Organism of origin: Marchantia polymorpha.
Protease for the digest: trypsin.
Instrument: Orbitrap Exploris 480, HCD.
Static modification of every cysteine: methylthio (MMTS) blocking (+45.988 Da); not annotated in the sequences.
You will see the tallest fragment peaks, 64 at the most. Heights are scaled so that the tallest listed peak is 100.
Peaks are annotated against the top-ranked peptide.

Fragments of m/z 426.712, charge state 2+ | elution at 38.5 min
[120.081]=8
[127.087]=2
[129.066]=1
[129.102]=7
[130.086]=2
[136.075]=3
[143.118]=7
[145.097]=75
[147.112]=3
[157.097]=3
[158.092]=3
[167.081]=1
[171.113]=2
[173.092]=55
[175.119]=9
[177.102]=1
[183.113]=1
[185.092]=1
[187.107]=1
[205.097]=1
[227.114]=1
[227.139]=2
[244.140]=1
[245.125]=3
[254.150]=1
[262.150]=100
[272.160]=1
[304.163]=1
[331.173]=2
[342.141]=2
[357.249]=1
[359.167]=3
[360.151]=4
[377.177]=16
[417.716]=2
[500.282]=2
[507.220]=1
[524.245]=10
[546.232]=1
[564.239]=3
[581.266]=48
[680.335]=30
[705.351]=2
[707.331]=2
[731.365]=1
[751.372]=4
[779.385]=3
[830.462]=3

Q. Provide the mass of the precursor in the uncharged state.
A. It comes to 851.409 Da, via (m/z − 1.00728) × 2.

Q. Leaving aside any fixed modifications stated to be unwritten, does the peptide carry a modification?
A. Reportable modification: yes; deamidation on N6.

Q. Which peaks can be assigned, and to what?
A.
y1	175.119
y2	262.150
y3	377.177
y4	524.245
y5	581.266
y6	680.335
y7	751.372
b2	173.092
b3	272.160
y1-NH3	158.092
y2-H2O	244.140
y2-NH3	245.125
y3-H2O	359.167
y3-NH3	360.151
y4-NH3	507.220
y5-NH3	564.239
b3-H2O	254.150
a2	145.097
internal VG-CO	129.102
internal AV-CO	143.118
internal VG	157.097
internal AV	171.113
internal GF-CO	177.102
internal GF	205.097
internal VGF	304.163
immonium F	120.081

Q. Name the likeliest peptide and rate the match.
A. TAVGFN(deam)SR
Match probability: 99%

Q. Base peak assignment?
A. m/z 262.150 is identified as y2, representing the last 2 residues (SR), charge 1+.

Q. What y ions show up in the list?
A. y1, y2, y3, y4, y5, y6 and y7.

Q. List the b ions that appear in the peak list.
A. b2 and b3.

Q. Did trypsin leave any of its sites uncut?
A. There are none.